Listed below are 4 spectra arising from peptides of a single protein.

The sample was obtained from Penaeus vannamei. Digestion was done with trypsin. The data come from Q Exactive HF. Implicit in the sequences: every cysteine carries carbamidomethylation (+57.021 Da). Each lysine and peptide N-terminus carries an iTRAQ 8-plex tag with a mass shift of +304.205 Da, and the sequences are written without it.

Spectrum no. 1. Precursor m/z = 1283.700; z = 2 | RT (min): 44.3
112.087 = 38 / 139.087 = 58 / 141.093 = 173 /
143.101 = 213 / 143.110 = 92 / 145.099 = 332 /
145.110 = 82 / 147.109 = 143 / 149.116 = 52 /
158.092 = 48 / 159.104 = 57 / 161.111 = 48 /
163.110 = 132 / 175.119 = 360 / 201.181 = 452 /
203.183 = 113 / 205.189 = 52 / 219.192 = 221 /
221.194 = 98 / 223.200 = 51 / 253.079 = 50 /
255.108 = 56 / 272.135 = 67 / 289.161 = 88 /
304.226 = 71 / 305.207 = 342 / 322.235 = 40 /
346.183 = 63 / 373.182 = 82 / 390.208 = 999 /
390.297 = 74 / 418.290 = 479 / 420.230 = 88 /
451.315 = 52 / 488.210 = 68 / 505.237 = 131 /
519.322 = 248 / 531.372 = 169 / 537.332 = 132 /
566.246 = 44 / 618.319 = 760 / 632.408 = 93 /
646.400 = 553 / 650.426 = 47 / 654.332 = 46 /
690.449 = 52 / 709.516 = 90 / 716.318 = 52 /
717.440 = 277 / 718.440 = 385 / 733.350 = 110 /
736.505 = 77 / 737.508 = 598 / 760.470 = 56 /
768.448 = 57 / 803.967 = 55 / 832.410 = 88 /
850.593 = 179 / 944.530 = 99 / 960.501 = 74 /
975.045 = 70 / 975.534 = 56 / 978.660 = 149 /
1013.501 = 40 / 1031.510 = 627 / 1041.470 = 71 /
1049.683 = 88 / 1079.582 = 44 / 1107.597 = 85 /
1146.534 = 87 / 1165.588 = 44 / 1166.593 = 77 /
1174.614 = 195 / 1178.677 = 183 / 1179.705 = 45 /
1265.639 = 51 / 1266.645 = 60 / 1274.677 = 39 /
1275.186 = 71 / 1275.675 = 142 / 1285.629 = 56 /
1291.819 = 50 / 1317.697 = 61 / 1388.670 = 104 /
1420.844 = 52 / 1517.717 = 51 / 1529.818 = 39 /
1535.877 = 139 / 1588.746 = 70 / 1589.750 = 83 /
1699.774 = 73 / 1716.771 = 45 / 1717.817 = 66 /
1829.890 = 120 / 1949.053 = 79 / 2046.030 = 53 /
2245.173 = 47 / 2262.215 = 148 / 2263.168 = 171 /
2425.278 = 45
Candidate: KLQAELEDAQVDIDTNR
P(correct): 99%
Alternative assignments: -
Ion assignments: 390.208 (y(3)), 618.319 (y(5)), 1031.510 (y(9)), 737.508 (b(1)), 175.119 (y(1)), 850.593 (b(2)), 978.660 (b(3)), 1535.877 (b(8)), 505.237 (y(4)), 1829.890 (y(16)), 733.350 (y(6)), 1388.670 (y(12)), 709.516 (a(1)), 832.410 (y(7)), 289.161 (y(2)), 1049.683 (b(4)), 1146.534 (y(10)), 1589.750 (y(14) isotope), 373.182 (y(3)-NH3), 1949.053 (b(12)), 1699.774 (y(15)-NH3), 1275.186 (parent-NH3++), 1588.746 (y(14)), 975.045 (b(12)++), 488.210 (y(4)-NH3), 272.135 (y(2)-NH3), 768.448 (b(8)++), 803.967 (b(9)++), 716.318 (y(6)-NH3), 1420.844 (b(7)), 1517.717 (y(13)), 1291.819 (b(6)), 158.092 (y(1)-NH3), 1716.771 (y(15)), 1013.501 (y(9)-H2O), 1274.677 (parent-H2O++), 112.087 (imm R-NH3)

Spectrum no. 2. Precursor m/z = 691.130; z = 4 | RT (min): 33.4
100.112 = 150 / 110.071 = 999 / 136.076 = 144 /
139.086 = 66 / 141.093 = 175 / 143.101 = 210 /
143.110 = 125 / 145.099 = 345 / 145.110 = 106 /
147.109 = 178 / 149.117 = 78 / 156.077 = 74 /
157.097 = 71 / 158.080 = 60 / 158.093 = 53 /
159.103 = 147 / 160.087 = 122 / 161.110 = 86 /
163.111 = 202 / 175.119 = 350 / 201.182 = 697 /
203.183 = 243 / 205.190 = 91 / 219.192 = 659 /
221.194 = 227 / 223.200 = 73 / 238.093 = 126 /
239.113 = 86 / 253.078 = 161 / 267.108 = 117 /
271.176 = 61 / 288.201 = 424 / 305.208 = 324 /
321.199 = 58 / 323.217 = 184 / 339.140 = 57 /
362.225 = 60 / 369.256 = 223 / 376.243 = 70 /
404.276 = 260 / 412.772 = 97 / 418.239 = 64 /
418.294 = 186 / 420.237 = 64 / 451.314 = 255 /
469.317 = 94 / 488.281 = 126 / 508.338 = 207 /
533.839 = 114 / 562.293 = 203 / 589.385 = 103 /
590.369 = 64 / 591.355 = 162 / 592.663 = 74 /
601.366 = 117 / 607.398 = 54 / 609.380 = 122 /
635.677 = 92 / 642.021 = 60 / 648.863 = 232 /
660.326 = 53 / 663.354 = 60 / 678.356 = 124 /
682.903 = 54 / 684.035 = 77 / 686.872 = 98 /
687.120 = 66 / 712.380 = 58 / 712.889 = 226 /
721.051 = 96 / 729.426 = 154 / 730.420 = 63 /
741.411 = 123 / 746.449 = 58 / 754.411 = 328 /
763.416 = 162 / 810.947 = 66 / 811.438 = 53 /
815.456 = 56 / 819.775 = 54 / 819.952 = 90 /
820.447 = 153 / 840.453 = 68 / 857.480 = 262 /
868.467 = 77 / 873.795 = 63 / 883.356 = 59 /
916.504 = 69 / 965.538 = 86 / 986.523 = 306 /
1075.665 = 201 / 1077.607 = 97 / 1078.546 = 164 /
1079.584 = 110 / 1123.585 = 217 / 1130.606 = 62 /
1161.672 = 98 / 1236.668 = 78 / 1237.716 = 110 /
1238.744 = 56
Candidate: KSLEDDQTIHEQQIAELR
P(correct): 99%
Alternative assignments: -
Ion assignments: 110.071 (imm H), 288.201 (y(2)), 175.119 (y(1)), 754.411 (b(8)-H2O++), 986.523 (y(8)), 857.480 (y(7)), 648.863 (b(6)++), 712.889 (b(7)++), 369.256 (b(1)++), 1123.585 (y(9)), 562.293 (y(9)++), 763.416 (b(8)++), 591.355 (b(5)++), 729.426 (y(6)), 820.447 (b(9)++ isotope), 488.281 (y(4)), 678.356 (b(12)+++), 601.366 (y(5)), 533.839 (b(4)++), 686.872 (parent-NH3++++), 412.772 (b(2)++), 721.051 (b(13)+++), 469.317 (b(3)++), 635.677 (b(11)+++), 819.952 (b(9)++), 1236.668 (y(10)), 592.663 (b(10)+++), 840.453 (y(7)-NH3), 810.947 (b(9)-H2O++), 687.120 (parent-NH3++++ isotope), 420.237 (y(7)-H2O++), 271.176 (y(2)-NH3), 158.093 (y(1)-NH3), 811.438 (b(9)-NH3++)

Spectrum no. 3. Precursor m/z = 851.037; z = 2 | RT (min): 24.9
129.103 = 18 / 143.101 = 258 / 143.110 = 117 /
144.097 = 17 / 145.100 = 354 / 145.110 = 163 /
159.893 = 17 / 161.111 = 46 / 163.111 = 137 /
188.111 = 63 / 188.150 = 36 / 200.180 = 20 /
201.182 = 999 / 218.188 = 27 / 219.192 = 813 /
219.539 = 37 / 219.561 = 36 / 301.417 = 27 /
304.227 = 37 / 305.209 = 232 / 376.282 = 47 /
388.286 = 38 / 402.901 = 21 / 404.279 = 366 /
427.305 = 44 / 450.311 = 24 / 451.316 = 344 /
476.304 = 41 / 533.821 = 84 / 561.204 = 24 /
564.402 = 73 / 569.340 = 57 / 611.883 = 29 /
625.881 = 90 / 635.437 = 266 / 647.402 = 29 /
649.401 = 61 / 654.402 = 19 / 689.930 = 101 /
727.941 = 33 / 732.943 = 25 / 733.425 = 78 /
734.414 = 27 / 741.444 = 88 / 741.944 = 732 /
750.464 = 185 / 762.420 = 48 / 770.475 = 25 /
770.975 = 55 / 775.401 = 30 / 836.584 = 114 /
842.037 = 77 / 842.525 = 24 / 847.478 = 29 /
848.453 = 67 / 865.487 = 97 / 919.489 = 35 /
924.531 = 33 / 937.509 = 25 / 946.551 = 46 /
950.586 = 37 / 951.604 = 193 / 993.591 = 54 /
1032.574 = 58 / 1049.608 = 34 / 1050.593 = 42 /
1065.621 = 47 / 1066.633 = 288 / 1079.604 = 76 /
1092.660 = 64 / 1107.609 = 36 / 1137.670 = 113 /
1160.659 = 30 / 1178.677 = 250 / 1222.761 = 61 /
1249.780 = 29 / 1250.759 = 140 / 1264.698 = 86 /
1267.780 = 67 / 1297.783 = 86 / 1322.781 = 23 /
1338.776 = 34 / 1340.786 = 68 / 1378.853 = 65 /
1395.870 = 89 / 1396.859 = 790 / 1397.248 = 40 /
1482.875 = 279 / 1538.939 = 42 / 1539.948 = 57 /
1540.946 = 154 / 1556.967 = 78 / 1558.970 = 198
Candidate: VKDDALK
P(correct): 99%
Alternative assignments: -
Ion assignments: 404.279 (b(1)), 451.316 (y(1)), 1066.633 (b(4)), 635.437 (y(3)), 305.209 (intact tag), 951.604 (b(3)), 750.464 (y(4)), 1250.759 (b(6)), 836.584 (b(2)), 1137.670 (b(5)), 865.487 (y(5)), 625.881 (b(6)++), 1297.783 (y(6)), 533.821 (b(4)++), 842.037 (parent-H2O++), 564.402 (y(2)), 848.453 (y(5)-NH3), 649.401 (y(6)++), 1222.761 (a(6)), 569.340 (b(5)++), 376.282 (a(1)), 1049.608 (b(4)-NH3), 847.478 (y(5)-H2O), 842.525 (parent-NH3++)

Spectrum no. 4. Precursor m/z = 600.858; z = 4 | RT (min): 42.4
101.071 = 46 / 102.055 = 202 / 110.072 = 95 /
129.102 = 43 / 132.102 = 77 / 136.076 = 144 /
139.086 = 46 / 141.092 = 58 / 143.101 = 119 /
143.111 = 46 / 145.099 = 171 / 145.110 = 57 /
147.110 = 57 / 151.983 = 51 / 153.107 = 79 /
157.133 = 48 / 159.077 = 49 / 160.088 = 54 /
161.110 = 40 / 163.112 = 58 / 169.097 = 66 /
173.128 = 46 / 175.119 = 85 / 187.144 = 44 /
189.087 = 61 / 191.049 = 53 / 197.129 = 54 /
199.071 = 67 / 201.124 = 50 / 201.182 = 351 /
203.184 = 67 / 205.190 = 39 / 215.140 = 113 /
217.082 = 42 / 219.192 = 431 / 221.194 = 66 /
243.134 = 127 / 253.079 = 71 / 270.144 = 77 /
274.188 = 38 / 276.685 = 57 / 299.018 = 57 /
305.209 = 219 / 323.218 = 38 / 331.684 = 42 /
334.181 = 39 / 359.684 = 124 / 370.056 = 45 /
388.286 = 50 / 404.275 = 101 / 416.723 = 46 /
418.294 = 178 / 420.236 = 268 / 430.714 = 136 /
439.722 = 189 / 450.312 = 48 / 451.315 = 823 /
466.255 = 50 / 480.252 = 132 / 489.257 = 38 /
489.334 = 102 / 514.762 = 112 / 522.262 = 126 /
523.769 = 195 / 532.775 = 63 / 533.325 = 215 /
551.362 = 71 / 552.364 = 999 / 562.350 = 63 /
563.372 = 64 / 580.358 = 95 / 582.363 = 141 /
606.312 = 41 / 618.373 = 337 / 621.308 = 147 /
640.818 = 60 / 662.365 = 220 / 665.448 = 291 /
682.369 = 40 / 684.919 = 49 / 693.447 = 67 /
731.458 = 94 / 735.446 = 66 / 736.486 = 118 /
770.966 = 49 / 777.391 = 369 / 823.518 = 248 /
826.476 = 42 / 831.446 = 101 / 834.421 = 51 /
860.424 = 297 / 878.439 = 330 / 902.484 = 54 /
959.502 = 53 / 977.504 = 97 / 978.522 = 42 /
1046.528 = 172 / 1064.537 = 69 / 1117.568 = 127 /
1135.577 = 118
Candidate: LAELEATNEKLEK
P(correct): 99%
Alternative assignments: -
Ion assignments: 451.315 (y(1)), 618.373 (b(3)), 305.209 (intact tag), 102.055 (imm E), 418.294 (b(1)), 489.334 (b(2)), 580.358 (y(2)), 731.458 (b(4)), 693.447 (y(3)), 735.446 (y(7)++), 563.372 (y(4)++), 562.350 (y(2)-H2O), 684.919 (y(6)++), 770.966 (y(8)++), 826.476 (y(9)-H2O++)

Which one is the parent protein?
Putative myosin heavy chain, non-muscle-like (C7M84_023302, A0A3R7MQU7).

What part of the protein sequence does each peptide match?
KSLEDDQTIHEQQIAELR (710-727), LAELEATNEKLEK (937-949), KLQAELEDAQVDIDTNR (953-969), VKDDALK (1168-1174).

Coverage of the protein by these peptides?
55 of the 1500 residues, or 4%.